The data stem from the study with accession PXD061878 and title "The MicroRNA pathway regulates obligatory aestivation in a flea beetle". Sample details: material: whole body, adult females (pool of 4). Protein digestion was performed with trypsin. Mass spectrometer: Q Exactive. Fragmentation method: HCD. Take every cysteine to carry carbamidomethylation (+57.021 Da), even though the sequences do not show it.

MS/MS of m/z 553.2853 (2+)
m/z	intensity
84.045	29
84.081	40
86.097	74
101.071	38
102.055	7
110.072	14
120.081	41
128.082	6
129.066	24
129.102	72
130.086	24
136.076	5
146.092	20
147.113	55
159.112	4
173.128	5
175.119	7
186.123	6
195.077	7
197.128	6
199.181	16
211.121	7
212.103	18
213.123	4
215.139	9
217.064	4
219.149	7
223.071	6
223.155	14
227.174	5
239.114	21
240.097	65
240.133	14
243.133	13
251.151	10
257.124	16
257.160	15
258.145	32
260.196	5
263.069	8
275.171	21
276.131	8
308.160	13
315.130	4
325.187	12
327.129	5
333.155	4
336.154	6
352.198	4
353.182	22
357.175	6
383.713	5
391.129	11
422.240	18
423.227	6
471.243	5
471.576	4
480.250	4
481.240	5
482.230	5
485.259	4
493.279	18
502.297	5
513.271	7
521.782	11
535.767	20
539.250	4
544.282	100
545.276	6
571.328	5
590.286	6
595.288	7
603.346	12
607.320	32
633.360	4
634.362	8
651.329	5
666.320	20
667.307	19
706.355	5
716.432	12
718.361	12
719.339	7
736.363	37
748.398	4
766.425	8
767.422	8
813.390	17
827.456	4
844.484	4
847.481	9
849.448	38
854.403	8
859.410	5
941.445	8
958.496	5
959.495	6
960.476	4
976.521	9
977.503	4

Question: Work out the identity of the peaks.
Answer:
y1 +K: 147.113
y2 +Q: 275.171
y3 +F: 422.240
y4 +A: 493.279
y5 +N: 607.320
y6 +E: 736.363
y7 +L: 849.448
y8 +Q: 977.503
b2 +QQ: 257.124
y1-H2O: 129.102
y1-NH3: 130.086
y2-H2O: 257.160
y2-NH3: 258.145
y6-NH3: 719.339
y8-H2O: 959.495
y8-NH3: 960.476
y8-H2O 2+: 480.250
b2-H2O: 239.114
b2-NH3: 240.097
b3-H2O: 352.198
b3-NH3: 353.182
b4-H2O: 481.240
b4-NH3: 482.230
b5-H2O: 595.288
b6-H2O: 666.320
b6-NH3: 667.307
b7-H2O: 813.390
b8-H2O: 941.445
a1: 101.071
precursor-H2O 2+: 544.282
internal LE-CO: 215.139
internal LE: 243.133
internal ENA: 315.130
internal NAF: 333.155
internal LEN: 357.175
Imm-E-H2O: 84.045
Imm-K-NH3: 84.081
Imm-L/I: 86.097
Imm-E: 102.055
Imm-F: 120.081

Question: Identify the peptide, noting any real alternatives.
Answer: QQLENAFQK (0.99)
Probable co-eluting peptide: M[Oxidation]DQLTNQLK [z=2] - y2 260.196, b2 263.069, b3 391.129, y4 502.297, y5 603.346, y6 716.432, y7 844.484